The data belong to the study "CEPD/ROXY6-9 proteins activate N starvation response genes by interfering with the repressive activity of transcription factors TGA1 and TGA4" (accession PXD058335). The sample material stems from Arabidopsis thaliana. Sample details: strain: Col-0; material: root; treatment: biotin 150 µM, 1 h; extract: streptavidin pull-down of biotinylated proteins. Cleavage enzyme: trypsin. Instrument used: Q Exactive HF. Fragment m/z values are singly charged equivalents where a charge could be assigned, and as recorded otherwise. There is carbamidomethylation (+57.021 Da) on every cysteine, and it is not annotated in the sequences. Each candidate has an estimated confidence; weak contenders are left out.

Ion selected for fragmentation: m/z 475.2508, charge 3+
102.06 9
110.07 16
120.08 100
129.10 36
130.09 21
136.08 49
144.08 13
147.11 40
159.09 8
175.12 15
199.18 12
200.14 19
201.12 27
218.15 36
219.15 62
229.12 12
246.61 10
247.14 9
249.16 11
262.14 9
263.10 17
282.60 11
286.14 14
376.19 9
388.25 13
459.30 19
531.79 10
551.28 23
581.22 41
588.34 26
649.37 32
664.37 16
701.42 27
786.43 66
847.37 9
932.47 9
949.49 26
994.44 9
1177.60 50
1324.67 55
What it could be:
  VFDIYHFNGIAK - 0.99
Formula: C69H98N16O17 | Mass error: +0.7 ppm | Cleavages seen: 9 of 11 | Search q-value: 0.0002
What each peak is: 110.07 (imm(H)) | 120.08 (imm(F)) | 129.10 (y1-H2O) | 130.09 (y1-NH3) | 136.08 (imm(Y)) | 147.11 (y1) | 200.14 (y2-H2O) | 201.12 (y2-NH3) | 218.15 (y2) | 219.15 (a2) | 229.12 (internal DI) | 247.14 (b2) | 263.10 (internal FD) | 376.19 (internal FDI) | 388.25 (y4) | 531.79 (y9 2+) | 649.37 (y6) | 786.43 (y7) | 932.47 (y8-NH3) | 949.49 (y8) | 1177.60 (y10) | 1324.67 (y11)